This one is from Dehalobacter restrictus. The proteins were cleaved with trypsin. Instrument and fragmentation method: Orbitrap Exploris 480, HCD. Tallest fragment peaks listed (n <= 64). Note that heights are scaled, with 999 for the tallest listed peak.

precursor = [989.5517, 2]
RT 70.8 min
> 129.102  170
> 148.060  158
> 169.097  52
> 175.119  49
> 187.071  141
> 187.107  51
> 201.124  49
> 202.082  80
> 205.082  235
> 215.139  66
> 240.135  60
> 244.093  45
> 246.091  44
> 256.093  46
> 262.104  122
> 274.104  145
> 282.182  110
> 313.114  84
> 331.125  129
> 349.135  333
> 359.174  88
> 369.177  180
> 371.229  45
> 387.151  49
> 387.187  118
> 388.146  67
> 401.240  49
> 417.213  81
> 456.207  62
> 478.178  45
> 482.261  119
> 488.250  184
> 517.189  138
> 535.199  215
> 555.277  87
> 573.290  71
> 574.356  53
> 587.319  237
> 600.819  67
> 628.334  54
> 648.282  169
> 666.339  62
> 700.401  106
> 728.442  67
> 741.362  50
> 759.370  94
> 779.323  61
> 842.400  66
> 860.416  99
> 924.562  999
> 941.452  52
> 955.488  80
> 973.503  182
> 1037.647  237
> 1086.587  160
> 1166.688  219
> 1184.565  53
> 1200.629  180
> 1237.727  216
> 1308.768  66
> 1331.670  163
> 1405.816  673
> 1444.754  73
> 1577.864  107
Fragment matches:
y1 +R	175.119
y6	728.442
y8 +PV	924.562
y9 +I	1037.647
y10 +E	1166.688
y11 +A	1237.727
y12 +A	1308.768
y13 +P	1405.816
y15 +GD	1577.864
b2 +VS	187.107
b4 +LT	401.240
b6 +GD	573.290
b10	941.452
b2-H2O	169.097
b3-H2O	282.182
b6-H2O	555.277
internal PAA	240.135
internal TGD-H2O	256.093
internal TGD	274.104
internal PAAE	369.177
internal LTGD	387.187
internal PAAEI	482.261
Potential peptides:
1. VSLTGDPAAEIPVAQQILR (near certain)
Mods: none | Theoretical neutral mass: 1977.0895 Da | Error: -0.3 ppm | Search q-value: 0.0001 | Taxon: Dehalobacter restrictus | Stretches of unproven order: V1-S2, L3-T4, G5-D6, P12-V13, A14-L18
Apparently also in the isolation window: IKEEQMTLLNMLGESGGE/2 at m/z 989.98, with y1 148.060, y2 205.082, y3 262.104, y4 349.135, b3 371.229, y5 478.178, y6 535.199, b5 628.334, y7 648.282, b6 759.370, y8 779.323, b7 860.416, b8 973.503, b9 1086.587, b10 1200.629, b11 1331.670, b12 1444.754